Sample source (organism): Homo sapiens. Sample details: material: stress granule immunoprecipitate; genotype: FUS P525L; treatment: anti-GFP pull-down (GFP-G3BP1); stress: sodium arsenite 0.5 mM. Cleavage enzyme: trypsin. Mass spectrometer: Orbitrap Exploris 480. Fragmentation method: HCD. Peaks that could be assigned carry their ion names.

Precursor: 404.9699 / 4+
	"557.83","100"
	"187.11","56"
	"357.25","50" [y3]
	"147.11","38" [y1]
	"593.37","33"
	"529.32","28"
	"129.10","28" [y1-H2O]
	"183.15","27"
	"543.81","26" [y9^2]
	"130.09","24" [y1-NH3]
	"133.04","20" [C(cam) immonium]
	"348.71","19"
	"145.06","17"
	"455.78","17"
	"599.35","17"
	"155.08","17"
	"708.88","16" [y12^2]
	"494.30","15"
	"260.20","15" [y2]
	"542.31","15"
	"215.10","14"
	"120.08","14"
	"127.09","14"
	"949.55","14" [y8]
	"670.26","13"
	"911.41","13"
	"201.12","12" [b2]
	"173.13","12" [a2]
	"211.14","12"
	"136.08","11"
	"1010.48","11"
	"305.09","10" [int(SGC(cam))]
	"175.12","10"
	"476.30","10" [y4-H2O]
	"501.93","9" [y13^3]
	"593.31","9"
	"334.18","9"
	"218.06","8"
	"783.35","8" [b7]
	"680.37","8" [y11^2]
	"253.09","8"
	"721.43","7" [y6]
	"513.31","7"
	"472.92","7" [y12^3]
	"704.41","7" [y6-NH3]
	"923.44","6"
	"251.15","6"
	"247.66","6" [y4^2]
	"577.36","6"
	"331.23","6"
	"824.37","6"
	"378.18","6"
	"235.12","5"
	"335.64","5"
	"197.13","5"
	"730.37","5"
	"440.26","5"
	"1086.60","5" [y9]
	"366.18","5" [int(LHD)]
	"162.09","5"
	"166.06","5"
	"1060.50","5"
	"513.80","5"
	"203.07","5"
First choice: ISGC(cam)LHDIQVHPIK
Confidence: almost certain, 99%
Modified residues: carbamidomethylation on C4 | Molecular formula: C71H117N21O20S | Calculated monoisotopic mass: 1615.8504 Da | Error: +0.0 ppm | Explained intensity: 36% | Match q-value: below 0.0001 | Source protein: Kinesin-like protein KIF14 (KIF14, Q15058) | Organism: Homo sapiens | Neutral mass: 1615.850 Da